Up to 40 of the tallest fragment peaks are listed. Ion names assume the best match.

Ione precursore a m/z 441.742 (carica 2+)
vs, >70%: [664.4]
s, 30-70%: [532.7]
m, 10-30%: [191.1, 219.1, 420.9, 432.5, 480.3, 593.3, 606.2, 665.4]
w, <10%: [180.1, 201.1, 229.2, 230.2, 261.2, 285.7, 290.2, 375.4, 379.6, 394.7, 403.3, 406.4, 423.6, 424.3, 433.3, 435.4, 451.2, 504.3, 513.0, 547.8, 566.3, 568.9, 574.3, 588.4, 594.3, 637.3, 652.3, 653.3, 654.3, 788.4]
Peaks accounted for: 480.3 y4, 593.3 y5 +L, 664.4 y6 +A, 219.1 b2 +AF, 290.2 b3 +A, 403.3 b4 +L, 504.3 b5 +T, 261.2 y2-NH3, 201.1 b2-H2O, 191.1 a2, 432.5 p-H2O 2+, 594.3 y5 isotope, 665.4 y6 isotope
Best hit: AFALTTMK, 0.99
Modified residues: none; Chemical formula: C40H67N9O11S; Cleavages seen: 4 of 7; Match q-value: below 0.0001

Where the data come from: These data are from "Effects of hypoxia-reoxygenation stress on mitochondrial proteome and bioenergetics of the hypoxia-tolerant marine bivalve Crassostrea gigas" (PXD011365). Sample source (organism): Magallana gigas. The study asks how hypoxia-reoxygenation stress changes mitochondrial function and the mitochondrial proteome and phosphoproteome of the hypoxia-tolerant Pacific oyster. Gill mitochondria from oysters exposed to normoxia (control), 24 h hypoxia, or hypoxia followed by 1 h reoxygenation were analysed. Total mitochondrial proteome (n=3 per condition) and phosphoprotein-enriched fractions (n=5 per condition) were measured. Sample conditions: material: gill mitochondria; extract: phosphoprotein-enriched mitochondrial proteins. Digestion of the proteins employed trypsin. Fragment tolerance: 0.5 m/z.